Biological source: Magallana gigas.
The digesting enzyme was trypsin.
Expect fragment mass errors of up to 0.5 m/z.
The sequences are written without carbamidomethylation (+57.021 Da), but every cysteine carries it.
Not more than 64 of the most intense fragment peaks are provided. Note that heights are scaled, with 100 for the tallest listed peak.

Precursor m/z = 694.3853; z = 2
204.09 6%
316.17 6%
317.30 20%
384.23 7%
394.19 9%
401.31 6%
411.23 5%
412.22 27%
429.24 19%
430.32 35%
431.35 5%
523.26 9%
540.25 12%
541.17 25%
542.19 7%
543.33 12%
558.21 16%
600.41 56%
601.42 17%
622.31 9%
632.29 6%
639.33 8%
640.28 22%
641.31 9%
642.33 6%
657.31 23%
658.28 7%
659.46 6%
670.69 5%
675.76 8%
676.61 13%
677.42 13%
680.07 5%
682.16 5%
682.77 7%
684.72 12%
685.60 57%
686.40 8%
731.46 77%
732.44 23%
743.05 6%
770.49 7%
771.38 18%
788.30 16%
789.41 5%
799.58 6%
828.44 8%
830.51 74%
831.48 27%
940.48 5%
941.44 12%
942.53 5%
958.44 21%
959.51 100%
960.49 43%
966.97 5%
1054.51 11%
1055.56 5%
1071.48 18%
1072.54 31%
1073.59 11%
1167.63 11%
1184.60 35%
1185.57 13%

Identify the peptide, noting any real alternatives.
* SGGNLEVMGLLLGK: 99%

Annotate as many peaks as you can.
y2 +GK at 204.09 | y3 +L at 317.30 | y4 +L at 430.32 | y5 +L at 543.33 | y6 +G at 600.41 | y7 +M at 731.46 | y8 +V at 830.51 | y9 +E at 959.51 | y10 +L at 1072.54 | y12^2+ +GN at 622.31 | b4 at 316.17 | b5 +L at 429.24 | b6 +E at 558.21 | b7 +V at 657.31 | b8 +M at 788.30 | b10 +GL at 958.44 | b11 +L at 1071.48 | b12 +L at 1184.60 | b5-H2O at 411.23 | b6-H2O at 540.25 | b6-NH3 at 541.17 | b7-H2O at 639.33 | b7-NH3 at 640.28 | b8-NH3 at 771.38 | b9-NH3 at 828.44 | b10-H2O at 940.48 | b10-NH3 at 941.44 | b11-NH3 at 1054.51 | b12-NH3 at 1167.63 | a5 at 401.31 | b5-NH3 or y4-H2O at 412.22 | p-H2O^2+ at 685.60 | y4 isotope at 431.35 | b6-NH3 isotope at 542.19 | y6 isotope at 601.42 | b7-NH3 isotope at 641.31 | b7 isotope at 658.28 | y7 isotope at 732.44 | b8 isotope at 789.41 | y8 isotope at 831.48 | y9 isotope at 960.49 | y10 isotope at 1073.59 | b12 isotope at 1185.57

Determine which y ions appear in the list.
y2, y3, y4, y5, y6, y7, y8, y9, y10 and y12.

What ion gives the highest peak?
The annotation at m/z 959.51 is y9, which stands for the last 9 residues (EVMGLLLGK), charge 1+.

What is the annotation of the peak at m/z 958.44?
For m/z 958.44, the assignment is b10: the first 10 residues (SGGNLEVMGL), charge 1+.